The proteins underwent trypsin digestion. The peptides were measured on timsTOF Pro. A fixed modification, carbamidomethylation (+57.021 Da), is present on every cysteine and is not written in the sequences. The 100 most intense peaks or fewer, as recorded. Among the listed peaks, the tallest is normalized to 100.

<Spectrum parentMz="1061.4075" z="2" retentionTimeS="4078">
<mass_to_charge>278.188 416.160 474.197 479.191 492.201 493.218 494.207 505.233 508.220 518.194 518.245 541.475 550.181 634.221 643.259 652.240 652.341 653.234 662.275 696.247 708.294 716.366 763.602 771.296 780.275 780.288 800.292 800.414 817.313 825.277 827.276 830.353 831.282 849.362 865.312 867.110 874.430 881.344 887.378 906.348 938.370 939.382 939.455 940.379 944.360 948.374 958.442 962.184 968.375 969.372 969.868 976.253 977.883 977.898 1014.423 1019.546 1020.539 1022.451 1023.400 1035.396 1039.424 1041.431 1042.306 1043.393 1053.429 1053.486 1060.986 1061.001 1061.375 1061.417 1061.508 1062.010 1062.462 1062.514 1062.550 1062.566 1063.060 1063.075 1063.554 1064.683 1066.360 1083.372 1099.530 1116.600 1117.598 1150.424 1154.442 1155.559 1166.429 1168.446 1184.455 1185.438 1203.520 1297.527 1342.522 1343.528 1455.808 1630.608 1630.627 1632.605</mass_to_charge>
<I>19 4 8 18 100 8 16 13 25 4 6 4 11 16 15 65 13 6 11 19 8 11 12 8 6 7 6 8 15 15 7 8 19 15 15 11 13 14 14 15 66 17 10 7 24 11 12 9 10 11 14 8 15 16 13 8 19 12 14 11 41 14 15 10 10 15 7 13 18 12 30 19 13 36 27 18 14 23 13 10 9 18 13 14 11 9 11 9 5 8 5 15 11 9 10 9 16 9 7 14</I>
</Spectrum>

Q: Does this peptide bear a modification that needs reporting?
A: No modifications to list.

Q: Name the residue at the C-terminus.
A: M (methionine).

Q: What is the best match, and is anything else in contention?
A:
1. DCIFCELTDSTQCPGTSM (almost certain, 99%)

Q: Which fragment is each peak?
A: 492.201 (y5), 652.240 (y6 +C), 780.288 (y7 +Q), 881.344 (y8 +T), 968.375 (y9 +S), 1184.455 (y11 +TD), 1297.527 (y12 +L), 696.247 (b5), 825.277 (b6 +E), 938.370 (b7 +L), 1039.424 (b8 +T), 1154.442 (b9 +D), 1342.522 (b11 +ST), 1630.627 (b13 +QC), 474.197 (y5-H2O), 634.221 (y6-H2O), 1066.360 (y10-NH3), 1166.429 (y11-H2O), 518.194 (b4-H2O), 1061.417 (p++), 416.160 (int(CPGT)), 939.382 (b7 iso1), 940.379 (b7 iso2), 969.372 (y9 iso1), 1343.528 (b11 iso1)